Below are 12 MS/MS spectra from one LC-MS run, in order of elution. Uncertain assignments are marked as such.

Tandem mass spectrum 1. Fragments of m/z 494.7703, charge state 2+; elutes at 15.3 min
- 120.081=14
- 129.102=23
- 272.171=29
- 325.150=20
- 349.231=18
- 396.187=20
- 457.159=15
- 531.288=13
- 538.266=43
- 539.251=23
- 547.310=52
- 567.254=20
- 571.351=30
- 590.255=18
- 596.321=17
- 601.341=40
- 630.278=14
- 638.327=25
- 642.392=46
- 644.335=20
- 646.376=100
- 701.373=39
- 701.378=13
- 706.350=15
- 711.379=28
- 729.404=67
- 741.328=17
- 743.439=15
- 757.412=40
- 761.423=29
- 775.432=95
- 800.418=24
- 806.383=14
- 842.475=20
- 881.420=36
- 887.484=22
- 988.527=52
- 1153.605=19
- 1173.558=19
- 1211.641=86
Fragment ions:
129.102: y1-H2O
325.150: b4-H2O
547.310: y5
646.376: y6
842.475: y8-H2O
988.527: p
Sequence: GADVVAESIK
Estimated confidence: toss-up
Precursor neutral mass: 987.526 Da

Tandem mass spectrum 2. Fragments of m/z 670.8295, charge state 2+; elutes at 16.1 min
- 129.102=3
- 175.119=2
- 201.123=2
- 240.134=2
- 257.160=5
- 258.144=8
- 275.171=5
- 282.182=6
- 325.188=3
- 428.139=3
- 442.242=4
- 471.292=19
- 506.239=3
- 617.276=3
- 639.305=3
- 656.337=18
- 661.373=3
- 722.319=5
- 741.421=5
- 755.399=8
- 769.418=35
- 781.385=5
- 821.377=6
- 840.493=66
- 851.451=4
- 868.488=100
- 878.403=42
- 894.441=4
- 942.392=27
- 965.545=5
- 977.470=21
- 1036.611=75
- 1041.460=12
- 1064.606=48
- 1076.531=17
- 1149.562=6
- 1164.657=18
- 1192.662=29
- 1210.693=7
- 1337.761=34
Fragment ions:
175.119: y1
201.123: b2
282.182: b3-H2O
442.242: y4-CH4SO
506.239: y4
722.319: y6
821.377: y7-CH4SO
878.403: y8-CH4SO
942.392: y8
977.470: y9-CH4SO
1041.460: y9
1076.531: y10-CH4SO
Sequence: VTVVGYTDM[+15.9949]PSR
Estimated confidence: very likely
Precursor neutral mass: 1339.644 Da

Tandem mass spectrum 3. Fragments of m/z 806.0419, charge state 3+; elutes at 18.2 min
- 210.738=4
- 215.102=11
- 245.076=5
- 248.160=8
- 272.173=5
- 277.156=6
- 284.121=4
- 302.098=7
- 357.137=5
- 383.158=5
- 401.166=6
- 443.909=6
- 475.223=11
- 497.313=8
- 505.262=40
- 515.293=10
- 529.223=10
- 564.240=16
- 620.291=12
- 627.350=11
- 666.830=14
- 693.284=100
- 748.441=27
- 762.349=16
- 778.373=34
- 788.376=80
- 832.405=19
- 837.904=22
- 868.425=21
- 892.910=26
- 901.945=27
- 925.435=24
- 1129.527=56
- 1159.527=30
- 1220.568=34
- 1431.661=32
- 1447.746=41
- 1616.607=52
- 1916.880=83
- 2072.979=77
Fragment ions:
215.102: b2
248.160: y2
302.098: DEG internal
383.158: b4-H2O
401.166: b4
505.262: y5
620.291: y6
788.376: y8
892.910: y16-NH3(2+)
1431.661: y13
1916.880: y17
2072.979: y19
Sequence: VDEGVDQLEERTEQPADGAETK
Estimated confidence: very likely
Precursor neutral mass: 2415.104 Da

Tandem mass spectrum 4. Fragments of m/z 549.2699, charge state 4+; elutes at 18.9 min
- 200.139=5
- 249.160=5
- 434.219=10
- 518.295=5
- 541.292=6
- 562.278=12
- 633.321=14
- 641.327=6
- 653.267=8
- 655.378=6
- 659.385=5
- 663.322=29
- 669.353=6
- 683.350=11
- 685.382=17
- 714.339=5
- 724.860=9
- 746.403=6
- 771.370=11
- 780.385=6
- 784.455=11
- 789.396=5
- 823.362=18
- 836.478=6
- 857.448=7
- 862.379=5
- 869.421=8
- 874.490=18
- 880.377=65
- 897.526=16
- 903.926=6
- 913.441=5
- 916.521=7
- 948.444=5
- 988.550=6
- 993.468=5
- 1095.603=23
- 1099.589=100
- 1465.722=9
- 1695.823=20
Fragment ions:
434.219: y3
562.278: y4
663.322: y5
823.362: y6
862.379: y7-H2O
880.377: y7
993.468: y8
Sequence: AHIVKIYDTC[+57.0215]IGC[+57.0215]TQC[+57.0215]VR
Estimated confidence: very likely
Precursor neutral mass: 2193.050 Da

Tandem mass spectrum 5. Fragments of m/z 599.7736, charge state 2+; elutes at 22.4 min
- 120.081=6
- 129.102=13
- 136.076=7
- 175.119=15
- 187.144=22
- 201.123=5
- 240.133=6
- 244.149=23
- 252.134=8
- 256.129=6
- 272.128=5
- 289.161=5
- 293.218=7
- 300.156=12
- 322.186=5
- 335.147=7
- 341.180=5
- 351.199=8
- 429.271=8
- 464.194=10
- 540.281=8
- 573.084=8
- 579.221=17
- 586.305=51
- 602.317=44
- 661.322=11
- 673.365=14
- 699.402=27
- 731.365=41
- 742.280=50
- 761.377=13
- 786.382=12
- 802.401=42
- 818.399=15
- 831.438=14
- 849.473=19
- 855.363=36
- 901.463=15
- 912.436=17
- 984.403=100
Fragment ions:
136.076: Y immonium
175.119: y1
187.144: a2
335.147: y2
464.194: y3
579.221: y4
602.317: b5-H2O
742.280: y5
855.363: y6
984.403: y7
Sequence: TLELYDEC[+57.0215]R
Estimated confidence: near certain
Precursor neutral mass: 1197.533 Da

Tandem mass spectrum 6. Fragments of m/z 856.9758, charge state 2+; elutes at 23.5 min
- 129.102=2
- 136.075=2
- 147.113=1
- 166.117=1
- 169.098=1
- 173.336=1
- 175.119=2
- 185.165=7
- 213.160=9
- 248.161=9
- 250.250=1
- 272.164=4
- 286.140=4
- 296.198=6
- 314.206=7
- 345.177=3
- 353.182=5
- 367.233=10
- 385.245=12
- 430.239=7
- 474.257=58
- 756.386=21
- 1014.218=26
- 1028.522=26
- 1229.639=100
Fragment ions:
129.102: y1-H2O
147.113: y1
185.165: a2
213.160: b2
248.161: y2
286.140: VGE internal
296.198: b3-H2O
314.206: b3
367.233: b4-H2O
385.245: b4
474.257: y4
1229.639: y11
Sequence: LVTAVGEVINKDPETK
Estimated confidence: very likely
Precursor neutral mass: 1711.937 Da

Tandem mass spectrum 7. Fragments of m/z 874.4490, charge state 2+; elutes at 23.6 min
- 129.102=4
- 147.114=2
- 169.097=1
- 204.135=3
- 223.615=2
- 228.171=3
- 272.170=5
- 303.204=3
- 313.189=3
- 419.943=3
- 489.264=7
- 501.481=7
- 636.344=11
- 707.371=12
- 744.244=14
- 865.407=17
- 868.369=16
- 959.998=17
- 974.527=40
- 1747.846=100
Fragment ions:
129.102: y1-H2O
147.114: y1
204.135: y2
303.204: y3
489.264: y5
636.344: y6
707.371: y7
974.527: y10
Sequence: ESVKSENPGIAFGEVGK
Estimated confidence: very likely
Precursor neutral mass: 1746.883 Da

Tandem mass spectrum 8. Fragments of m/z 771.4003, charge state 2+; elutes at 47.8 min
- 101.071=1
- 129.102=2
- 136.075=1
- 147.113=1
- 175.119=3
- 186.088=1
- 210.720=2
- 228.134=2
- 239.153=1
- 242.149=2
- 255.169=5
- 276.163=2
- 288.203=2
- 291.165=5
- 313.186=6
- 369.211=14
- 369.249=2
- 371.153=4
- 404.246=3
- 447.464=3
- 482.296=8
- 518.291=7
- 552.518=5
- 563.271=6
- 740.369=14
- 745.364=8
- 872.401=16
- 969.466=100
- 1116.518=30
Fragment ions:
101.071: Q immonium
175.119: y1
242.149: LQ internal
313.186: b3
371.153: PDSA internal
563.271: y5
872.401: y8
969.466: y9
1116.518: y10
Sequence: ALQLFPPPDSATER
Estimated confidence: very likely
Precursor neutral mass: 1540.786 Da

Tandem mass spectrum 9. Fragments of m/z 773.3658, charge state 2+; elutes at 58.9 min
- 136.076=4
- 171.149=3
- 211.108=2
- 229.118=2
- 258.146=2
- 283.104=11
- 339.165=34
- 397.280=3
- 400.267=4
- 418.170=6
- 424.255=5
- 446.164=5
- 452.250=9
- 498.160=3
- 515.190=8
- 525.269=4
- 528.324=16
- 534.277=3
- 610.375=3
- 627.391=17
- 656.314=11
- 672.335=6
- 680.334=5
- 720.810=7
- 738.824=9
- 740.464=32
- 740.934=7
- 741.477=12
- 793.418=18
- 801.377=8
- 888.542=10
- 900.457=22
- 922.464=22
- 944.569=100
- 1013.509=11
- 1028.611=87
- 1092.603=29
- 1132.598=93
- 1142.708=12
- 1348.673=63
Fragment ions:
136.076: Y immonium
258.146: y2-NH3
283.104: b3
418.170: a4
446.164: b4
515.190: b5-H2O
525.269: y4
672.335: y5
680.334: y11-H2O(2+)
801.377: y6
900.457: y7
Sequence: [-17.0265]-QGNYSIVEFSYQK
Estimated confidence: very likely
Precursor neutral mass: 1544.717 Da
Likely interfering peptide: VVSEPLELTQEFR [z=2] - y6 793.418, y7 922.464, y9 1132.598, y11 1348.673

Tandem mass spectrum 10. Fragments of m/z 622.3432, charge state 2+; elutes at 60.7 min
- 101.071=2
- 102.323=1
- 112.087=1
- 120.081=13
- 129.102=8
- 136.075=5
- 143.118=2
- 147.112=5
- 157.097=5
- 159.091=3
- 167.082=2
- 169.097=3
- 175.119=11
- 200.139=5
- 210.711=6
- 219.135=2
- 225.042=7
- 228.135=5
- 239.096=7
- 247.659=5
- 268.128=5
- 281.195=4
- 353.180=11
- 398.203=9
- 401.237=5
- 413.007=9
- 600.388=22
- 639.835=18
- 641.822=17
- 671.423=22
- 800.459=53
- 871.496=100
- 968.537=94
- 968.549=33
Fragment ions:
101.071: a2
112.087: R-NH3 immonium
120.081: F immonium
169.097: PA internal
175.119: y1
600.388: y5
671.423: y6
800.459: y7
871.496: y8
968.549: y9
Sequence: AGFPAEALQALR
Estimated confidence: near certain
Precursor neutral mass: 1242.672 Da

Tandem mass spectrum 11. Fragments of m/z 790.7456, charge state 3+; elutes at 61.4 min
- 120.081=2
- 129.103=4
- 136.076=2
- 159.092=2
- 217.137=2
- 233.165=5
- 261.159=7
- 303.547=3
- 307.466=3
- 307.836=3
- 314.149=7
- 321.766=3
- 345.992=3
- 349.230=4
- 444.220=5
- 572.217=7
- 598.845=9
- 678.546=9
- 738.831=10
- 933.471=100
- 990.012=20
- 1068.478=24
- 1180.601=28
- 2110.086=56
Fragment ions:
120.081: F immonium
233.165: a2
261.159: b2
598.845: y10(2+)
933.471: y17(2+)
990.012: y18(2+)
2110.086: y19
Sequence: FIMIGSGNPQEGELRPQLLDR
Estimated confidence: toss-up
Precursor neutral mass: 2369.215 Da

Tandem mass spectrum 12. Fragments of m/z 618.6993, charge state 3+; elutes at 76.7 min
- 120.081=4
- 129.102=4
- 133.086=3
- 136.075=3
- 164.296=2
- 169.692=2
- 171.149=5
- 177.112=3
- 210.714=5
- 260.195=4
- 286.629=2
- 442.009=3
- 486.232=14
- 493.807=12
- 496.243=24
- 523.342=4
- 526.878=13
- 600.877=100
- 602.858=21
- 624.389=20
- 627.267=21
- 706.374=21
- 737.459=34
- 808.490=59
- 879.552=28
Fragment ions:
129.102: y1-H2O
171.149: a2
260.195: y2
624.389: y5
737.459: y6
808.490: y7
879.552: y8
Sequence: VVPPEATPLAAALVQHLK
Estimated confidence: very likely
Precursor neutral mass: 1853.076 Da

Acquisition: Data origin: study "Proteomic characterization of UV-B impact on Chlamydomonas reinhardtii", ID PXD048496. Sampled organism(s): Chlamydomonas reinhardtii. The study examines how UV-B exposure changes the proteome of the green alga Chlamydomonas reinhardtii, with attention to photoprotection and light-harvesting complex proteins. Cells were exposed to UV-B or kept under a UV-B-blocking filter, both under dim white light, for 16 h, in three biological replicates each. Protease for the digest: trypsin. Mass spectrometer used: Q Exactive HF.